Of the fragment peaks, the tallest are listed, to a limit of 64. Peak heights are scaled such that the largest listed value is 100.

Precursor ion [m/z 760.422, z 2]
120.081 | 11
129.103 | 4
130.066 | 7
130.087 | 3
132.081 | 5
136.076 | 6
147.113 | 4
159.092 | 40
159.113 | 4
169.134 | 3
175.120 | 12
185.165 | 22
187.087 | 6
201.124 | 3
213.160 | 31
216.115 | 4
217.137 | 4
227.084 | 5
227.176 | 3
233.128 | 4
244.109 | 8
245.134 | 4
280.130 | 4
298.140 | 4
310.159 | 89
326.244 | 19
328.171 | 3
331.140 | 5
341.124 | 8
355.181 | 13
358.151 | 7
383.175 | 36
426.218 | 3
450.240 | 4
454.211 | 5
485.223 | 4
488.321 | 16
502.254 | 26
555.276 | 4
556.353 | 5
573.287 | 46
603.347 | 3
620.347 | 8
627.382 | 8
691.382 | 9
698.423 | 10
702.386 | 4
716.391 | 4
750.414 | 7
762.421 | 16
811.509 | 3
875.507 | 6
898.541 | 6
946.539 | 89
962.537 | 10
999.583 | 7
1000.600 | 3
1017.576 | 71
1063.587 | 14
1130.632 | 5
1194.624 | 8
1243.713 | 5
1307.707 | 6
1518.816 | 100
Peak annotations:
213.160  b2
185.165  a2
326.244  b3
762.421  y8
1063.587  y11
698.423  y8-CH4SO
962.537  y10
691.382  y7
620.347  y6
1194.624  y12
627.382  y7-CH4SO
999.583  y11-CH4SO
875.507  y9
898.541  y10-CH4SO
1307.707  y13
1243.713  y13-CH4SO
1130.632  y12-CH4SO
147.113  y1
702.386  y14-NH3 2+
129.103  y1-H2O
450.240  y4
811.509  y9-CH4SO
130.087  y1-NH3
Plausible peptides:
#1 VILMTSIAAGLM(ox)GVK [90%]
Molecular formula: C67H122N16O19S2
Theoretical neutral mass: 1518.8514 Da
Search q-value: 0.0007
Protein match: Putative tetrahydroxynaphthalene reductase (teh, A7DWM4)
Stretches of unproven order: V1-I2, G10-L11, M12-V14

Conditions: Species: Sordaria macrospora. Sample details: material: mycelium; medium: Sordaria Westergaard's medium with 50 nM biotin and 40 mg/L arginine; time: 4 days growth; treatment: biotin boost 10 µM, 30 min; extract: biotin affinity purification (Strep-Tactin). Proteolysis was carried out with trypsin. The spectra were recorded on Q Exactive HF. Fragment m/z values are singly charged equivalents where a charge could be assigned, and as recorded otherwise.